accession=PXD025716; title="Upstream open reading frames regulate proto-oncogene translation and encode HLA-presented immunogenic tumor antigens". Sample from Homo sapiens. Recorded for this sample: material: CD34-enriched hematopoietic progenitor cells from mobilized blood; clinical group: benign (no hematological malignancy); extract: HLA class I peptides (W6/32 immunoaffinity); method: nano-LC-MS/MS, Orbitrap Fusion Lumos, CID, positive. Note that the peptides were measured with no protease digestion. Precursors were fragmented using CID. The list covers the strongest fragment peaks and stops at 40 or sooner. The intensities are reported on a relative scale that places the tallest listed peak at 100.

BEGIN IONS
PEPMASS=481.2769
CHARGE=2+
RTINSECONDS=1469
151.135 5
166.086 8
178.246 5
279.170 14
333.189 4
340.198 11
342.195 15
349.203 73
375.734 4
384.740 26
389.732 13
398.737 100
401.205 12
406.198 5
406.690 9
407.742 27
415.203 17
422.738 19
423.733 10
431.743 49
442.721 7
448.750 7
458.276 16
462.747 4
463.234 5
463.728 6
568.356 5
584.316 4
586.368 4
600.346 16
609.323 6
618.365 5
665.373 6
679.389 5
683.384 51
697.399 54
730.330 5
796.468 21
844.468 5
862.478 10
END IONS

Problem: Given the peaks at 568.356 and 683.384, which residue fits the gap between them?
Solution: The two peaks differ by 115.028; this matches aspartate (D), residue mass 115.027.

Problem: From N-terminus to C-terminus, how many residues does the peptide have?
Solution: The peptide has 8 residues.

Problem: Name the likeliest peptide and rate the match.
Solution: VPRKSDLF (99%)

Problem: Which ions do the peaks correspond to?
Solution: 166.09: y1; 279.17: y2; 333.19: b6-H2O 2+; 342.20: b6 2+; 389.73: b7-H2O 2+; 398.74: b7 2+; 422.74: y7-H2O 2+; 431.74: y7 2+; 568.36: b5; 584.32: internal PRKSD; 609.32: y5; 665.37: b6-H2O; 683.38: b6; 697.40: internal PRKSDL; 796.47: b7; 844.47: y7-H2O; 862.48: y7

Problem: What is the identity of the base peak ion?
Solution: m/z 398.737 is labelled b7 2+, which refers to the first 7 residues (VPRKSDL), charge 2+.

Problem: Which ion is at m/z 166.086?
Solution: The m/z 166.086 peak is y1, meaning the last residue (F), charge 1+.

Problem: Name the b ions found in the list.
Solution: b5, b6 and b7.

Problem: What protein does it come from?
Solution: Coronin-1C (CORO1C, Q9ULV4), residues 350 to 357 (other genes whose proteins hold it: 3).